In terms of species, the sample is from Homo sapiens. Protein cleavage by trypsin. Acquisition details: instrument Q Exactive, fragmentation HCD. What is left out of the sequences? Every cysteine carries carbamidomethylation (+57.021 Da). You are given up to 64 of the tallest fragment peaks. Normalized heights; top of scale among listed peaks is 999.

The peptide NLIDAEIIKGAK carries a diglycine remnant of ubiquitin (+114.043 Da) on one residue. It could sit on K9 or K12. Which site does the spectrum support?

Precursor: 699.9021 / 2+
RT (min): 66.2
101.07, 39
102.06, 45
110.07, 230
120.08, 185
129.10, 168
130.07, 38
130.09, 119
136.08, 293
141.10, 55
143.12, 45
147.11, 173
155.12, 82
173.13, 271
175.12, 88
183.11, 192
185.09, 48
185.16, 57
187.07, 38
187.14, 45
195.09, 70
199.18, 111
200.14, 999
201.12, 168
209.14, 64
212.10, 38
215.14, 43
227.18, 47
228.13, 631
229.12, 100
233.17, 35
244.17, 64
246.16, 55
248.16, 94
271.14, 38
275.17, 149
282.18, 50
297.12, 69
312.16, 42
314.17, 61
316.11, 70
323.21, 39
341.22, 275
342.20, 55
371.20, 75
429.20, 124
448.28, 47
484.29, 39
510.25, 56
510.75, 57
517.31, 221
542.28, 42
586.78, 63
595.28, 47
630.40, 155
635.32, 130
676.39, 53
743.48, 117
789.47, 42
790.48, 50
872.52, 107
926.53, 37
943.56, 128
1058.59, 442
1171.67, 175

K9 carries the modification: NLIDAEIIK(+114.04)GAK. Fits K9, not K12: y1 at 147.11 and y3 at 275.17.

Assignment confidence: 0.99
Annotated peaks: 102.06: imm(E) | 129.10: y1-18 | 130.09: y1-17 | 147.11: y1 | 187.07: internal DA | 199.18: internal LI-28 | 200.14: a2 | 201.12: y2-17 | 227.18: internal LI | 228.13: b2 | 229.12: internal ID | 275.17: y3 | 314.17: internal AEI | 316.11: internal DAE | 323.21: b3-18 | 341.22: b3 | 342.20: internal LID | 371.20: internal K(+114.04)GA | 429.20: internal IDAE | 484.29: internal IK(+114.04)GA | 517.31: y4 | 630.40: y5 | 743.48: y6 | 872.52: y7 | 926.53: y8-17 | 943.56: y8 | 1058.59: y9 | 1171.67: y10